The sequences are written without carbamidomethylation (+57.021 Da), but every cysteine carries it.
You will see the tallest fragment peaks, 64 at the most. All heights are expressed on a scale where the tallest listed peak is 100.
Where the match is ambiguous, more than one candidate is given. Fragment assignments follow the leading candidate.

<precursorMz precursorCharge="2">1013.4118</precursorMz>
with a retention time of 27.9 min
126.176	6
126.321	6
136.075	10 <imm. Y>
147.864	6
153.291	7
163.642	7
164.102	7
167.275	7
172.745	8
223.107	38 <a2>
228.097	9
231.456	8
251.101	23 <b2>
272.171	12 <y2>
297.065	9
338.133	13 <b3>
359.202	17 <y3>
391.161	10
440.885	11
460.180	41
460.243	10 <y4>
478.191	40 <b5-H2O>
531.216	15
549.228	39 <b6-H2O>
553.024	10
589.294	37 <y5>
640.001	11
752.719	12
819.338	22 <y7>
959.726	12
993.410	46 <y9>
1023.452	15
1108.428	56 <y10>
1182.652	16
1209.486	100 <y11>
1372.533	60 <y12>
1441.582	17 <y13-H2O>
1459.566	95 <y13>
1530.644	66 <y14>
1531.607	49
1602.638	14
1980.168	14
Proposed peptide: SYSSAASYTDSSDDETSPR
P(correct): 0.99
Error: +0.4 ppm | Explained intensity: 69% | Source protein: Adenosylhomocysteinase 3 (AHCYL2, Q96HN2) | Location: 155-173 | Neutral mass: 2024.809 Da | Residues the ladder does not order: S1-Y2, S4-A5, P18-R19

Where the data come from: Taxon: Homo sapiens. Fragmentation mode: HCD.